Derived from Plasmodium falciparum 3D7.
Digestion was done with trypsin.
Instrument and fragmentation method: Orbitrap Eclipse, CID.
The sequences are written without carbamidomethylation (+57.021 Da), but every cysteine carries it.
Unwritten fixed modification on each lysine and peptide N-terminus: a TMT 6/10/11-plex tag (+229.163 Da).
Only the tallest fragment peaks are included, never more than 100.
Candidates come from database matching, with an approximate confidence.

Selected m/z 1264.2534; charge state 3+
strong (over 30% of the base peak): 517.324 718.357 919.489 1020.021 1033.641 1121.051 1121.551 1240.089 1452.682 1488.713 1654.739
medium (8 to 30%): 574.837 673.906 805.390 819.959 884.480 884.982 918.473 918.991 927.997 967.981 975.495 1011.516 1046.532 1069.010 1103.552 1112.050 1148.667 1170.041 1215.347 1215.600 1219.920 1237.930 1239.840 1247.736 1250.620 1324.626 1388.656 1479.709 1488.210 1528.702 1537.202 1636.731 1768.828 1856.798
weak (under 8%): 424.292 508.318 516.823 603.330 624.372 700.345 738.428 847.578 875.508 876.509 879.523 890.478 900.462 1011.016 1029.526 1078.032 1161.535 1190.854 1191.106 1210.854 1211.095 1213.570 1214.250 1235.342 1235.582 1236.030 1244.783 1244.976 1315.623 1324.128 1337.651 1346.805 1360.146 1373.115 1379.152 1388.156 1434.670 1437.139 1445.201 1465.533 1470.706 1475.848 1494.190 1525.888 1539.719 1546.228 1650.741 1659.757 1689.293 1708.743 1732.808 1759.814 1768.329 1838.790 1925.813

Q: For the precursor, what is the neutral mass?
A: The expression (m/z − 1.00728) × 3 evaluates to 3789.738 Da.

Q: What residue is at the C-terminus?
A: K, that is, lysine.

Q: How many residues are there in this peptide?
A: Its length is 29 residues.

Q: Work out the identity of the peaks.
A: {"424.292": "y3++", "508.318": "y5-H2O++", "517.324": "y5++", "574.837": "y6++", "603.330": "b4", "624.372": "y7++", "673.906": "y8++", "700.345": "b5-H2O", "718.357": "b5", "738.428": "y9++", "805.390": "b6", "819.959": "y10++", "847.578": "y3", "884.480": "y11++", "884.982": "y11++ M+1", "890.478": "a7", "900.462": "b7-H2O", "918.473": "b7", "918.991": "y12-H3PO4++", "919.489": "y12-H3PO4++ M+1", "967.981": "y12++", "975.495": "b8", "1020.021": "y14-H3PO4++", "1033.641": "y5", "1046.532": "b9", "1069.010": "y14++", "1103.552": "b10", "1121.051": "y16-H3PO4++", "1121.551": "y16-H3PO4++ M+1", "1148.667": "y6", "1161.535": "y16-NH3++", "1170.041": "y16++", "1247.736": "y7", "1250.620": "b11", "1324.128": "y20-H3PO4++", "1324.626": "y20-H3PO4++ M+1", "1337.651": "b12", "1346.805": "y8", "1373.115": "y20++", "1388.156": "y22-H3PO4++", "1388.656": "y22-H3PO4++ M+1", "1434.670": "b13-H2O", "1437.139": "y22++", "1452.682": "b13", "1475.848": "y9", "1488.210": "y24-H3PO4++", "1488.713": "y24-H3PO4++ M+1", "1537.202": "y24++", "1539.719": "b14", "1636.731": "b15-H2O", "1654.739": "b15", "1838.790": "b17-H2O", "1856.798": "b17", "1925.813": "b18-H3PO4"}

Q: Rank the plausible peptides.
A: SASQDSLGAGFSDSDSDS[Phospho]EYEVVDGENKK (confidence 0.95)

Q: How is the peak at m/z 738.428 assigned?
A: m/z 738.428 is assigned as y9++, that is, the last 9 residues (EVVDGENKK), charge 2+.

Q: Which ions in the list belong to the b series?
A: b4, b5, b6, b7, b8, b9, b10, b11, b12, b13, b14, b15 and b17.

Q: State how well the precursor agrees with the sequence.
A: The mass error is +0.9 ppm, as the calculated m/z is 1264.2523.

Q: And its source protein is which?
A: Rhoptry neck protein 2 (PF3D7_1452000, Q8IKV6), residues 764 to 792.